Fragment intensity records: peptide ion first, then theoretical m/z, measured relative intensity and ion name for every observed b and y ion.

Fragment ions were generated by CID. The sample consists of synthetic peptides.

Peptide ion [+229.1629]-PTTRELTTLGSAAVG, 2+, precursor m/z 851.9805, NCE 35
565.324	2	b8++
621.866	5	b9++
650.377	5	b10++
685.419	3	b4
693.893	12	b11++
729.412	40	b12++
764.930	100	b13++
776.415	2	y9
814.462	41	b5
927.546	2	b6
1028.594	2	b7
1129.641	2	b8
1242.725	3	b9
1299.747	1	b10
1457.816	1	b12
1528.853	1	b13

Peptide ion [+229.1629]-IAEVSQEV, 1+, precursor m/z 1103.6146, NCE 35
343.254	7	b1
414.291	10	b2
543.334	48	b3
642.402	50	b4
729.434	26	b5
761.368	2	y7
857.493	40	b6
986.536	100	b7

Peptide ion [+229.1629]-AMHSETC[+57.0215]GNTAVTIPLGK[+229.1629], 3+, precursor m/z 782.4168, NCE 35
301.207	1	b1
322.221	2	y4++
376.276	9	y1
433.297	5	y2
514.339	1	y8++
546.381	3	y3
552.244	1	b8++
569.307	2	b3
609.266	8	b9++
621.885	1	y10++
643.434	100	y4
650.395	8	y11++
656.339	2	b4
659.789	8	b10++
695.308	21	b11++
730.411	4	y12++
744.842	48	b12++
756.518	10	y5
785.381	2	b5
795.366	18	b13++
845.456	3	y14++
851.908	30	b14++
857.566	14	y6
886.429	2	b6
888.972	1	y15++
900.435	3	b15++
956.634	9	y7
957.501	5	y16++
985.487	4	b17++
1023.021	1	y17++
1027.671	3	y8
1046.460	1	b7
1103.481	1	b8
1128.719	1	y9
1389.609	1	b11

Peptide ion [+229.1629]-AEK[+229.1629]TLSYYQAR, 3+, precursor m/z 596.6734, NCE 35
175.119	10	y1
301.207	7	b1
374.215	3	y3
394.190	24	y6++
430.250	31	b2
444.781	31	b4++
501.323	59	b5++
537.278	14	y4
544.839	62	b6++
626.371	45	b7++
679.885	38	y9++
700.341	10	y5
707.903	66	b8++
744.406	28	y10++
771.932	100	b9++
787.373	31	y6
807.451	93	b10++
900.457	14	y7
1001.640	7	b5